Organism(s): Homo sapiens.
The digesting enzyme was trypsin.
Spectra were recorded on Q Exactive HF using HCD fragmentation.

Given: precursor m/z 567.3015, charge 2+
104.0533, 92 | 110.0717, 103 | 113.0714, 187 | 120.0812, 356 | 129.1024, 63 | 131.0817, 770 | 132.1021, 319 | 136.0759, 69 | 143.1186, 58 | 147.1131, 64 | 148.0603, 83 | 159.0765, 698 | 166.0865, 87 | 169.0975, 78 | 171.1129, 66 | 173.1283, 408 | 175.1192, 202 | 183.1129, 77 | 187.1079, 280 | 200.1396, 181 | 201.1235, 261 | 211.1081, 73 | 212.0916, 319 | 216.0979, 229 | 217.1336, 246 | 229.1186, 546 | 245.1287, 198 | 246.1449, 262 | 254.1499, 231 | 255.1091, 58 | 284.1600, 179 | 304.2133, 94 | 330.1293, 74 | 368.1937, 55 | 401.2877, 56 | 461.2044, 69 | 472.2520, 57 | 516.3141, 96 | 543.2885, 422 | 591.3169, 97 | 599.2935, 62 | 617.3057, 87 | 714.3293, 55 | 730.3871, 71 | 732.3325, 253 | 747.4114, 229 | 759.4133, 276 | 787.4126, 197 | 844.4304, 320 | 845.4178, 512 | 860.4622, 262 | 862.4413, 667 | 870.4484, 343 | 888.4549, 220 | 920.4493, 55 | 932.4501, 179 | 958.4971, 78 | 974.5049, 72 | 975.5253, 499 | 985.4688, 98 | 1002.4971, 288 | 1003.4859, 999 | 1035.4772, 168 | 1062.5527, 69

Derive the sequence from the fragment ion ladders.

The precursor is at m/z 567.3015, its charge is 2+, and its neutral mass is 1132.588 Da.

We read the y series from the C-terminus, starting from water plus a proton (19.018):
y1 132.1021: +113.0843 = L/I
y2 246.1449: +114.0428 = N
y? 591.3169: +345.1720 = residues not identified by this step
y? 747.4114: +156.0945 = R
y? 862.4413: +115.0299 = D
y? 975.5253: +113.0840 = L/I
y? 1062.5527: +87.0274 = S
Subtracting the last y ion from MH+: 71.04 = A

With a proton (1.007) as the starting point, the b ladder from the N-terminus reads:
b2 159.0765: +158.0692 = possibly A + S, or G + T
b? 543.2885: +384.2120 = residues not identified by this step
b? 787.4126: +244.1241 = possibly F + P, or L/I + M
b? 888.4549: +101.0423 = T
b? 1002.4971: +114.0422 = N
End of the b ladder to MH+ - H2O: 113.09 = L/I

Result: ASLDR[gap 244.1241]TNL, incomplete where a mass is shown. I and L are not distinguished.

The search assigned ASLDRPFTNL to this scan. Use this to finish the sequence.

Gap 244.1241 -> PF (244.121)
The peptide's calculated mass is 1132.588 Da.

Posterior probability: 99%
Peak annotations:
y1: 132.1021
y2: 246.1449
y5: 591.3169
y6: 747.4114
y7: 862.4413
y8: 975.5253
y9: 1062.5527
b2: 159.0765
b5: 543.2885
b7: 787.4126
b8: 888.4549
b9: 1002.4971
y2-NH3: 229.1186
y6-NH3: 730.3871
y7-H2O: 844.4304
y7-NH3: 845.4178
y8-NH3: 958.4971
b3-H2O: 254.1499
b8-H2O: 870.4484
b9-NH3: 985.4688
a2: 131.0817
a7: 759.4133
a8: 860.4622
a9: 974.5049
internal SL-CO: 173.1283
internal SL-H2O: 183.1129
internal SL: 201.1235
internal TN: 216.0979
internal PF-CO: 217.1336
internal PF: 245.1287
internal SLDR: 472.2520
Imm-F: 120.0812